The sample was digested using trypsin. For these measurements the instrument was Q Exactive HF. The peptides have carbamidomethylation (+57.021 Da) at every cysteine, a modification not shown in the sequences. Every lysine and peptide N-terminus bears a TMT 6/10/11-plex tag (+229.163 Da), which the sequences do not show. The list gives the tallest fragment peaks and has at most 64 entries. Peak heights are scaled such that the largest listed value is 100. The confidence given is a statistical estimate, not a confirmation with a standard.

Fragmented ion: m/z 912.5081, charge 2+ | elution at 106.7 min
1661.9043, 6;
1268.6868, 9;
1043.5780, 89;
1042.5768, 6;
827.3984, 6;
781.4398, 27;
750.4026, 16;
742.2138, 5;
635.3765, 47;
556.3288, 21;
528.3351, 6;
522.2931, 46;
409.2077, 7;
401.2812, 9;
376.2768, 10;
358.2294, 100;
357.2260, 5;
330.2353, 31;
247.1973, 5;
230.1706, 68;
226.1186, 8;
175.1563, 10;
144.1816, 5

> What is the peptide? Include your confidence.
QPTPQPPVDCVK (prob. 0.99)

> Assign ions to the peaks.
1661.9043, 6 [unassigned];
1268.6868, 9 [y9];
1043.5780, 89 [y7];
1042.5768, 6 [unassigned];
827.3984, 6 [unassigned];
781.4398, 27 [b5];
750.4026, 16 [y4];
742.2138, 5 [unassigned];
635.3765, 47 [y3];
556.3288, 21 [b3];
528.3351, 6 [a3];
522.2931, 46 [y7(2+)];
409.2077, 7 [internal-PPVD];
401.2812, 9 [unassigned];
376.2768, 10 [y1];
358.2294, 100 [b1];
357.2260, 5 [unassigned];
330.2353, 31 [a1];
247.1973, 5 [unassigned];
230.1706, 68 [cleaved tag];
226.1186, 8 [internal-PQ];
175.1563, 10 [unassigned];
144.1816, 5 [unassigned]

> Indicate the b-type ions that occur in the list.
b1, b3 and b5.

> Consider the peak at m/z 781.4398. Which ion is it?
At m/z 781.4398 the ion is b5, which denotes the first 5 residues (QPTPQ), charge 1+.